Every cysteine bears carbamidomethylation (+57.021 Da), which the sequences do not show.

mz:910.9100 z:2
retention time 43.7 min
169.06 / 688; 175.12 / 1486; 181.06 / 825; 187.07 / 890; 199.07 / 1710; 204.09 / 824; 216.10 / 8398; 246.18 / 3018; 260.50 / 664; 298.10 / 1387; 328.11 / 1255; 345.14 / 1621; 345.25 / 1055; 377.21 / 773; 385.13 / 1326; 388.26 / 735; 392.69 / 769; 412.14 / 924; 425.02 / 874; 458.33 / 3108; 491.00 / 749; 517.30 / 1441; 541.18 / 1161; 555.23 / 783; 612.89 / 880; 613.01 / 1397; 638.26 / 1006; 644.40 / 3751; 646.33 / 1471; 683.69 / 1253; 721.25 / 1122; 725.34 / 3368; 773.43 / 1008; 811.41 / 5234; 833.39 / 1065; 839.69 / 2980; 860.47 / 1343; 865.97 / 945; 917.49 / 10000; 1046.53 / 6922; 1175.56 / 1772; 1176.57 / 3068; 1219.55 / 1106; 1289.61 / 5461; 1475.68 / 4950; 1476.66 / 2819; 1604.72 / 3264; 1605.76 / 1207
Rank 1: SQEGENEEGSEGELVVK via the M+1 peak
Confidence in the match: probable, 90%
Other possibilities: nothing close
Formula: C73H118N20O34
Monoisotopic mass: 1818.8119 Da
Intensity explained: 61%
Bonds covered: 11 of 16
From protein: Phosphatidylinositol 3,4,5-trisphosphate 5-phosphatase 1 (INPP5D, Q92835)
Position in protein: 763-779
Precursor neutral mass: 1819.805 Da (M+1 peak)
Assigned peaks:
169.06 / 688 (EG-H2O internal); 175.12 / 1486 (unknown); 181.06 / 825 (unknown); 187.07 / 890 (EG internal); 199.07 / 1710 (b(2)-NH3); 204.09 / 824 (unknown); 216.10 / 8398 (b(2)); 246.18 / 3018 (y(2)); 260.50 / 664 (unknown); 298.10 / 1387 (unknown); 328.11 / 1255 (b(3)-NH3); 345.14 / 1621 (b(3)); 345.25 / 1055 (y(3)); 377.21 / 773 (unknown); 385.13 / 1326 (b(4)-NH3); 388.26 / 735 (unknown); 392.69 / 769 (unknown); 412.14 / 924 (unknown); 425.02 / 874 (unknown); 458.33 / 3108 (y(4)); 491.00 / 749 (unknown); 517.30 / 1441 (unknown); 541.18 / 1161 (unknown); 555.23 / 783 (unknown); 612.89 / 880 (unknown); 613.01 / 1397 (unknown); 638.26 / 1006 (unknown); 644.40 / 3751 (y(6)); 646.33 / 1471 (unknown); 683.69 / 1253 (unknown); 721.25 / 1122 (unknown); 725.34 / 3368 (unknown); 773.43 / 1008 (unknown); 811.41 / 5234 (unknown); 833.39 / 1065 (unknown); 839.69 / 2980 (unknown); 860.47 / 1343 (y(8)); 865.97 / 945 (unknown); 917.49 / 10000 (y(9)); 1046.53 / 6922 (y(10)); 1175.56 / 1772 (y(11)); 1176.57 / 3068 (y(11) isotope); 1219.55 / 1106 (unknown); 1289.61 / 5461 (y(12)); 1475.68 / 4950 (y(14)); 1476.66 / 2819 (unknown); 1604.72 / 3264 (y(15)); 1605.76 / 1207 (unknown)

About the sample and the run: Species sampled: Homo sapiens. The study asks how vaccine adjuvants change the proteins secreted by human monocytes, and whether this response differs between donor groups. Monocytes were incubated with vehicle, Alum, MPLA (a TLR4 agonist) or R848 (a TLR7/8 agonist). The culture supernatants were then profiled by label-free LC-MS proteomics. Sample details: material: monocyte culture supernatant (secretome); method: SDS-PAGE in-gel digest, nanoLC-MS/MS Q Exactive HCD, label-free. The digesting enzyme was trypsin. Fragmentation | HCD.